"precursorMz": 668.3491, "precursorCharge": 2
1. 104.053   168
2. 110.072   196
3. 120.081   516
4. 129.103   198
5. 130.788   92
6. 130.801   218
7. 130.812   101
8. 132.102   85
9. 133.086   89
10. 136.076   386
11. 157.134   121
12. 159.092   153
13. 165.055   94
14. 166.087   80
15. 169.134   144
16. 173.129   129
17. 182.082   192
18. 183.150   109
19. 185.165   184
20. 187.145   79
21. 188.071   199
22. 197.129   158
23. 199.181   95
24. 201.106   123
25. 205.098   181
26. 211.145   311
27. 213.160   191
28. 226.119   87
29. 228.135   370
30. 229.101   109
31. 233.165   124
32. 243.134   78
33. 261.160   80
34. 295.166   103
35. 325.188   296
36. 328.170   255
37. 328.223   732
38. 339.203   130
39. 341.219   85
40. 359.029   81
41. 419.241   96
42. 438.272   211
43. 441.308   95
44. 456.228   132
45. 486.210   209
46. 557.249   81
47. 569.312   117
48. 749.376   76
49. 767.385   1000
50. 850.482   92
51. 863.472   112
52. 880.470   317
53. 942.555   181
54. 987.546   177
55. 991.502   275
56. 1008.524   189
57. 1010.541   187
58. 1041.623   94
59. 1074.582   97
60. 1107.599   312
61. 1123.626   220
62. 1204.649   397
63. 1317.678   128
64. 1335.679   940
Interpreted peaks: immonium M (104.053), immonium H (110.072), immonium W (159.092), a2+ (201.106), y1+ (205.098), b2+ (229.101), internal PVQ (325.188), b3+ (328.170), internal QLP (339.203), internal VQL (341.219), internal PLAH (419.241), internal PVQL (438.272), b4+ (456.228), y4+ (486.210), y5+ (557.249), b5+ (569.312), y7-H2O+ (749.376), y7+ (767.385), b8+ (850.482), y8+ (880.470), b9+ (987.546), y9-NH3+ (991.502), y9+ (1008.524), b10+ (1074.582), y10+ (1107.599), y11+ (1204.649)
Best match: MPVQLPLAHSGW (confidence 99%)
Elemental formula: C62H94N16O15S | Calculated mass: 1334.6805 Da | Cleavages seen: 10 of 11 | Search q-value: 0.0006 | Species: Homo sapiens | Measured neutral mass: 1334.684 Da | Order taken from the database: P6-L7

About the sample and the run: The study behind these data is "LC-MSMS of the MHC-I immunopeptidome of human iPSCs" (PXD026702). Origin (species): Homo sapiens. Proteolytic digestion was not part of the sample preparation. The measurements were made on Q Exactive HF.